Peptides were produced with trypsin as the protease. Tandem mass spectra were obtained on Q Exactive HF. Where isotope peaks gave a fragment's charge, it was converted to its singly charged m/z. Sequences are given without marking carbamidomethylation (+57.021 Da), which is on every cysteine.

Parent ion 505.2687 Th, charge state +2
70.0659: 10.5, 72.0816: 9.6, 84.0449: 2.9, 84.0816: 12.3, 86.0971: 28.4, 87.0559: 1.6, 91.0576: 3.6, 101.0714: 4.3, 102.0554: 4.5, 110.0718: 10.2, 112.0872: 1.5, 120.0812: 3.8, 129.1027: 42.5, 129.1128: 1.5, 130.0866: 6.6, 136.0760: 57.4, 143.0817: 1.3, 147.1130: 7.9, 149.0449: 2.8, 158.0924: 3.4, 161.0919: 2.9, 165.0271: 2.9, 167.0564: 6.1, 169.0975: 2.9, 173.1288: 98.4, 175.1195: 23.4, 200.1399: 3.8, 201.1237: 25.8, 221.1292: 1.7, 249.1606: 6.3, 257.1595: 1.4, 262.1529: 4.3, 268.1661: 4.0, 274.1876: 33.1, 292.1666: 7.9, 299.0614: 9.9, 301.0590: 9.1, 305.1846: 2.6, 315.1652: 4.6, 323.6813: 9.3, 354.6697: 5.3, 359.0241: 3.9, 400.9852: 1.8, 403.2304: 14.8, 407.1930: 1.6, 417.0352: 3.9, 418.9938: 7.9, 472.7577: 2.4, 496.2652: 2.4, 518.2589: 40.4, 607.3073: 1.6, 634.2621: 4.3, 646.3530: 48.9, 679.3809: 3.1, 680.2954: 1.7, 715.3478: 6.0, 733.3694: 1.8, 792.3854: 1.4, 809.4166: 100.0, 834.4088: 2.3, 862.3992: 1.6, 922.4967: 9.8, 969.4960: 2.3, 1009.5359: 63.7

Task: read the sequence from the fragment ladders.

Since the precursor at m/z 505.2687 has charge 2+, its neutral mass is 1008.523 Da.

Reading from the C-terminal end, the y series starts at water plus a proton (19.018):
y1 175.1195: +156.1017 = R
y2 274.1876: +99.0681 = V
y3 403.2304: +129.0428 = E
y4 518.2589: +115.0285 = D
y5 646.3530: +128.0941 = K
y6 809.4166: +163.0636 = Y
y7 922.4967: +113.0801 = L/I
End of the y ladder to MH+: 87.03 = S

b ions: N-terminus first, starting mass one proton (1.007):
b2 201.1237: +200.1164 = tentatively L/I + S, or T + V, order unknown
b ion 607.3073: +406.1836 = a gap, left open
From the end of the b ladder to the whole peptide (MH+, less water): 384.21 = a gap, left open

The spectrum matches SLYKDEVR, whose calculated mass is 1008.524 Da. These steps cannot tell L from I.

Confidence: near certain
Peak identities: y1 (175.1195), y2 (274.1876), y3 (403.2304), y4 (518.2589), y5 (646.3530), y5++ (323.6813), y6 (809.4166), y7 (922.4967), b2 (201.1237), b5 (607.3073), y1-NH3 (158.0924), y2-NH3 (257.1595), y5-NH3++ (315.1652), y6-NH3 (792.3854), a2 (173.1288), precursor-H2O++ (496.2652), precursor (1009.5359), int. YK (292.1666), int. YKD (407.1930), imm. V (72.0816), imm. E-H2O (84.0449), imm. K-NH3 (84.0816), imm. L/I (86.0971), imm. E (102.0554), imm. R-NH3 (112.0872), imm. R (129.1128), imm. Y (136.0760)